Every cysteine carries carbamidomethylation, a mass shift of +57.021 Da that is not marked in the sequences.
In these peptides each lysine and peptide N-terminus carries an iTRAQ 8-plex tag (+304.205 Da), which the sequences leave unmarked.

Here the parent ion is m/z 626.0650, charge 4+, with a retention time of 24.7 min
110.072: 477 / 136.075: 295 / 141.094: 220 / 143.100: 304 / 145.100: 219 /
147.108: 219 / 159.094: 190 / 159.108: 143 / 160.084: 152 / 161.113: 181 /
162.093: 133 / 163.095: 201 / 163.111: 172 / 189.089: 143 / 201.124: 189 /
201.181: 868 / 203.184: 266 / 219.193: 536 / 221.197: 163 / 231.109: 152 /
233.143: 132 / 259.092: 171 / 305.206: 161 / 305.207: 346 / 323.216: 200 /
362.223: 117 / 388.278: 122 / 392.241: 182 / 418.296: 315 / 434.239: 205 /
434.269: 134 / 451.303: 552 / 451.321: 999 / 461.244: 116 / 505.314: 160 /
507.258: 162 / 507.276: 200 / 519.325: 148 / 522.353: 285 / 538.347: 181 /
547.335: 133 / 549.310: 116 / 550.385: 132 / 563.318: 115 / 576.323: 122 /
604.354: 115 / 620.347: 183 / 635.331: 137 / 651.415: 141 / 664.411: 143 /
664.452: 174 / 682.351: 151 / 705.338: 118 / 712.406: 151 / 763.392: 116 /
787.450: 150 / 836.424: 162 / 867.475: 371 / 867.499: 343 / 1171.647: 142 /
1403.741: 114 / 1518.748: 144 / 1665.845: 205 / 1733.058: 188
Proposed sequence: SN(+0.98)LSEFDDVQGHPGFDK
Est. probability: 98%
Other contenders: none
Calculated mass: 2500.2332 Da
Mass error: -0.9 ppm
Matched intensity: 24%
Bond coverage: 8 of 16
Protein match: 2-oxoglutarate dehydrogenase, mitochondrial (Ahy_A04g017206, A0A445DAD3)
Species: Arachis hypogaea
Neutral mass: 2500.231 Da
Ion assignments:
451.321 → y1
110.072 → imm H
867.499 → y5
434.239 → y5 2+
1665.845 → y12
507.276 → b2
620.347 → b3
392.241 → b1
836.424 → b5
1518.748 → y11
549.310 → y2-NH3
1403.741 → y10

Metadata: Species of origin: Arachis hypogaea. Experimental condition: run type: fraction series; material: shell; extract: high-pH reversed-phase peptide fraction; itraq channels: mixed treatment conditions. Protease for the digest: trypsin. Analysis was carried out on TripleTOF 5600.